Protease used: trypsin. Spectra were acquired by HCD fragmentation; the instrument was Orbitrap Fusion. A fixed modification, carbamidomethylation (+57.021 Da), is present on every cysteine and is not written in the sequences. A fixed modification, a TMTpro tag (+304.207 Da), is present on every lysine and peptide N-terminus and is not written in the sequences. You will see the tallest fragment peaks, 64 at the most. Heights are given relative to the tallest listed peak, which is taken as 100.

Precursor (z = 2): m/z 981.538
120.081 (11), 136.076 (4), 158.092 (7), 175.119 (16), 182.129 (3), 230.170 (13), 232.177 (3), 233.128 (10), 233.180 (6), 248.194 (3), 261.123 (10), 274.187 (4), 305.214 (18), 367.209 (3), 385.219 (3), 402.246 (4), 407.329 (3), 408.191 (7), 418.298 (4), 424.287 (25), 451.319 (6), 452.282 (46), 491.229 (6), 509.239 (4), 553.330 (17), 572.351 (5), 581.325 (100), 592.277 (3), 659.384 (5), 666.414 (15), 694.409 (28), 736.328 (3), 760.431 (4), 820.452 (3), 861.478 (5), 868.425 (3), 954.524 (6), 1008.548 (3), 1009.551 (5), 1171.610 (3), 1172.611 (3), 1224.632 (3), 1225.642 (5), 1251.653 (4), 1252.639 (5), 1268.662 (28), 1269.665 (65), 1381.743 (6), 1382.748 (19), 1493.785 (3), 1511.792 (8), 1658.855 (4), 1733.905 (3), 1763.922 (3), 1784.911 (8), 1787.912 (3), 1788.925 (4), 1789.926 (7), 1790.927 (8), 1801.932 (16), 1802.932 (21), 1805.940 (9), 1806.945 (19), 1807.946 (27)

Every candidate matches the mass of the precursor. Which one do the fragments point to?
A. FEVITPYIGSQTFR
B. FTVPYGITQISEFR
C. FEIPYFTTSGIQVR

Answer: C

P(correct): 99%
Identified fragments:
- b2, 581.325
- b1, 452.282
- b3, 694.409
- y11, 1268.662
- a1, 424.287
- intact tag, 305.214
- a2, 553.330
- y1, 175.119
- a3, 666.414
- imm F, 120.081
- internal-PY, 261.123
- internal-PY-CO, 233.128
- internal-PYF, 408.191
- y1-NH3, 158.092
- y12, 1381.743
- b5, 954.524
- y6, 659.384
- y8, 861.478
- y5, 572.351
- y7, 760.431
- imm Y, 136.076
- internal-PYFT, 509.239
- y3, 402.246
- y2, 274.187
- y9, 1008.548
- y3-NH3, 385.219
- y10 isotope, 1172.611
- y10, 1171.610